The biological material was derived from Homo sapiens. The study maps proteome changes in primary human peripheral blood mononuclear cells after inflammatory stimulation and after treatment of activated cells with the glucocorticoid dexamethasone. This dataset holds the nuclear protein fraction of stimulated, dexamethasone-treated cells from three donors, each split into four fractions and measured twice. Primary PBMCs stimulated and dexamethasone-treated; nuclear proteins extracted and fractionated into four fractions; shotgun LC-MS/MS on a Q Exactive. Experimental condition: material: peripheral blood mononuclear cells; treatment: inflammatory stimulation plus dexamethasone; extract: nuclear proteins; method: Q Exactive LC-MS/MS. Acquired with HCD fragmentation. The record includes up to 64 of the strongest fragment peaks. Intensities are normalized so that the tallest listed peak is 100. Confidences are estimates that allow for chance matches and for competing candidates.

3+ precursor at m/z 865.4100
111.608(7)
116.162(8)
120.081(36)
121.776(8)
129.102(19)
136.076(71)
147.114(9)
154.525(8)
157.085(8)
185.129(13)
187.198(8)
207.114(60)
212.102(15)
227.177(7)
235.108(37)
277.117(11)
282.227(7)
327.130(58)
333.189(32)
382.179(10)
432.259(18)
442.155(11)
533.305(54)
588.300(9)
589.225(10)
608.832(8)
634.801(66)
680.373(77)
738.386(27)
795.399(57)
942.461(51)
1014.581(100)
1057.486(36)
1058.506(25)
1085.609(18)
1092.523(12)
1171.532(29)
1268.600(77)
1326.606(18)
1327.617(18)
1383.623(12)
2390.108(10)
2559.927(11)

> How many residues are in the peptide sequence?
It contains 23 residues.

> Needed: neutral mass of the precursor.
Mass (neutral) 2593.208 Da, computed as (m/z − 1.00728) × 3.

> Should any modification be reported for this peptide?
No, nothing to report.

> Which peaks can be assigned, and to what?
333.19: y3
432.26: y4
533.31: y5
680.37: y6
942.46: y8
1057.49: y9
1171.53: y10
1268.60: y11
634.80: y11²⁺
1383.62: y12
235.11: b2
382.18: b3
738.39: b6
795.40: b7
1326.61: b12
207.11: a2
212.10: internal-PN
277.12: internal-FE
327.13: internal-DPN
442.16: internal-DPND
589.23: internal-PNDFD
120.08: imm. F
136.08: imm. Y
1327.62: b12 iso1

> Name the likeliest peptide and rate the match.
  AYFEKVGDTSLDPNDFDFTVTGR - high

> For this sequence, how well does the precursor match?
Theoretical m/z = 865.4064, thus error = +4.2 ppm.

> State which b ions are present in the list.
b2, b3, b6, b7 and b12.